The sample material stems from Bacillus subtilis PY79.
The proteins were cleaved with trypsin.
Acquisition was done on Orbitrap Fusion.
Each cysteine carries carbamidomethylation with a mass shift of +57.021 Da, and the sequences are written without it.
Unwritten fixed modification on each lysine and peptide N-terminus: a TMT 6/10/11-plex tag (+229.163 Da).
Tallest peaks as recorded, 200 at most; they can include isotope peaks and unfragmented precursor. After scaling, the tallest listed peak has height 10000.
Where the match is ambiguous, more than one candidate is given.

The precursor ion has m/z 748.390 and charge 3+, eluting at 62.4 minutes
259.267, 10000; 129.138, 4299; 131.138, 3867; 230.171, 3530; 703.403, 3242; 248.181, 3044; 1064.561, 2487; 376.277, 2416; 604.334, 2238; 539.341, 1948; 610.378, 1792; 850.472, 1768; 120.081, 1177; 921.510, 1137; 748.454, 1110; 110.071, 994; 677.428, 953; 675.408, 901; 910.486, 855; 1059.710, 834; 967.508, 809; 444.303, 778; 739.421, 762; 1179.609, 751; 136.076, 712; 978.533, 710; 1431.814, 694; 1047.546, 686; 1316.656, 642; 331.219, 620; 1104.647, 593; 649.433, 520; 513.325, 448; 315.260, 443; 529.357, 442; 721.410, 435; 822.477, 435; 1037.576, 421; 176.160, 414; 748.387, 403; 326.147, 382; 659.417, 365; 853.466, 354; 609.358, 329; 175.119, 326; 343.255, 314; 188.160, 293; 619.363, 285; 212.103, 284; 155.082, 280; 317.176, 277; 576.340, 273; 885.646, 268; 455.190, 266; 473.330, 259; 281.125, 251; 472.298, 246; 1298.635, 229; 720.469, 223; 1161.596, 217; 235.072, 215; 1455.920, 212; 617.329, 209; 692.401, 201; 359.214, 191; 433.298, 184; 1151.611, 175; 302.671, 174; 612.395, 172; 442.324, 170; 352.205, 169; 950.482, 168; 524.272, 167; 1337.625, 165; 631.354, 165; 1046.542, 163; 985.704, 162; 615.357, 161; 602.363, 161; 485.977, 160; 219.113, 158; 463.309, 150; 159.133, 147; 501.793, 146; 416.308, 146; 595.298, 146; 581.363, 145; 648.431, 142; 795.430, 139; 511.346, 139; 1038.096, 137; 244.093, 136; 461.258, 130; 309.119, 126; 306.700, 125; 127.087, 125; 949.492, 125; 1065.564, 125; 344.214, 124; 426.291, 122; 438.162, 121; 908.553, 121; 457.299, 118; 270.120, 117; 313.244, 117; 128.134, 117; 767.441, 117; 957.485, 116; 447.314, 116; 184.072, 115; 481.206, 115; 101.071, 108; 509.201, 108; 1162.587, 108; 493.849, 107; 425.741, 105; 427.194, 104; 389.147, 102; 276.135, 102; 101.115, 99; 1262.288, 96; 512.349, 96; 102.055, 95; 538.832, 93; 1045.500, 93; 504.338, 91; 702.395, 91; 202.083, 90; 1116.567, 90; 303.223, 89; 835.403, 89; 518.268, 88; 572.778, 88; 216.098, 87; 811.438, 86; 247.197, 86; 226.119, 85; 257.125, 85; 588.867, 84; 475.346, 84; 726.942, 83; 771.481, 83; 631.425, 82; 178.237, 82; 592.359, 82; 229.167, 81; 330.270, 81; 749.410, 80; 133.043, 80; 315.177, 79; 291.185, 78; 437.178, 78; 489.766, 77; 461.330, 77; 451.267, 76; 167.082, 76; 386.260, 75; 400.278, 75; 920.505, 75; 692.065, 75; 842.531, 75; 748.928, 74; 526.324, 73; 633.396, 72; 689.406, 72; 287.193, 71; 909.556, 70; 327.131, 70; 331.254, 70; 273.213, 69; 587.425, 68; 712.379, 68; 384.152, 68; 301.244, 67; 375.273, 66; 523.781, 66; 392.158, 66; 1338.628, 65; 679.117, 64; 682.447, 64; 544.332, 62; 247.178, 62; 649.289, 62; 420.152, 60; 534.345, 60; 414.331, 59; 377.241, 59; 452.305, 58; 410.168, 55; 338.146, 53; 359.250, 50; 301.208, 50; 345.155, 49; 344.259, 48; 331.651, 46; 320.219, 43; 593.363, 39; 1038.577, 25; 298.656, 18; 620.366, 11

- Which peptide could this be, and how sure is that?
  {"TICVFAGSNPGGNEAYK": "secure"}

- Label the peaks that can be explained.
  y1+ = 376.28; y2+ = 539.34; y3+ = 610.38; y4+ = 739.42; y5+ = 853.47; y6+ = 910.49; y7+ = 967.51; y8+ = 1064.56; b1+ = 331.22; b2+ = 444.30; b3+ = 604.33; b4+ = 703.40; b5+ = 850.47; b6+ = 921.51; b7+ = 978.53; b9+ = 1179.61; y1-NH3+ = 359.25; y4-H2O+ = 721.41; y7-H2O+ = 949.49; y7-NH3+ = 950.48; y8-H2O+ = 1046.54; y8-H2O++ = 523.78; y8-NH3++ = 524.27; b2-H2O+ = 426.29; b8-H2O+ = 1047.55; b9-H2O+ = 1161.60; b11-NH3+ = 1316.66; a1+ = 303.22; a2+ = 416.31; a3+ = 576.34; a4+ = 675.41; a5+ = 822.48; a9+ = 1151.61; precursor+++ = 748.39; PG-CO internal = 127.09; PG internal = 155.08; SN-H2O internal = 184.07; SN internal = 202.08; NP internal = 212.10; AGS internal = 216.10; FA internal = 219.11; NE internal = 244.09; FAG internal = 276.14; NPGG internal = 326.15; PGGNE internal = 455.19; immonium E = 102.06; immonium F = 120.08; immonium C(cam) = 133.04; immonium Y = 136.08; cleaved tag = 230.17; reporter ion = 128.13; reporter ion = 129.14; reporter ion = 131.14; y8+ isotope = 1065.56

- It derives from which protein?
  LOG family protein YvdD (yvdD, O06986), residues 3 to 19.

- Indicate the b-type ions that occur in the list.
  b1, b2, b3, b4, b5, b6, b7 and b9.

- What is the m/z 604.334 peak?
  The signal at m/z 604.334 is annotated b3+: the first 3 residues (TIC), charge 1+.